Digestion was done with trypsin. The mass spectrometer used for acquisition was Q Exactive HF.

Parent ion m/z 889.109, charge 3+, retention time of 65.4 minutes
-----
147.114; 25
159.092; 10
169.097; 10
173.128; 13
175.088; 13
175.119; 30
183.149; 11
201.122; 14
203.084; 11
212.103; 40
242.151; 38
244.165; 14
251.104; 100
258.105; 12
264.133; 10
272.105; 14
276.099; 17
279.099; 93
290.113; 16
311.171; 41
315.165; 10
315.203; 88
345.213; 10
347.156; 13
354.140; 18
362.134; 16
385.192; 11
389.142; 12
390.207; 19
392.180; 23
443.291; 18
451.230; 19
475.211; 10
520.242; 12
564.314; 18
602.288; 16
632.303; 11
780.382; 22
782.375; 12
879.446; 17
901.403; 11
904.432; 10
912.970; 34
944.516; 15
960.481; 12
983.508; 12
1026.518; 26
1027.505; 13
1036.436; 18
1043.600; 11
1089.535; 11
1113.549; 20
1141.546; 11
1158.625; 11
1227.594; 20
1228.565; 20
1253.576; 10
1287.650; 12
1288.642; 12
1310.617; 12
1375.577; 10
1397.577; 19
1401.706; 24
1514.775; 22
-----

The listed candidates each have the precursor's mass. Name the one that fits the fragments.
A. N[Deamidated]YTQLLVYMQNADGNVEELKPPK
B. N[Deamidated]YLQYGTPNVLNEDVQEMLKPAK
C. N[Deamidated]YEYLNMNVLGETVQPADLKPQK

B, that is, N[Deamidated]YLQYGTPNVLNEDVQEMLKPAK. Totals of matched b and y ions: 3 for A, 13 for B and 2 for C.

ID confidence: probable
Identified fragments: y1 (147.114); internal-PA (169.097); y2-NH3 (201.122); internal-PN (212.103); internal-LQ (242.151); a2 (251.104); b2 (279.099); internal-PNV (311.171); y3 (315.203); b3 (392.180); y4 (443.291); b4 (520.242); y16^2 (912.970); y8 (944.516); y18-NH3^2 (983.508); y9 (1043.600); y10 (1158.625); y11 (1287.650); y11 M+1 (1288.642); y12 (1401.706); y13 (1514.775)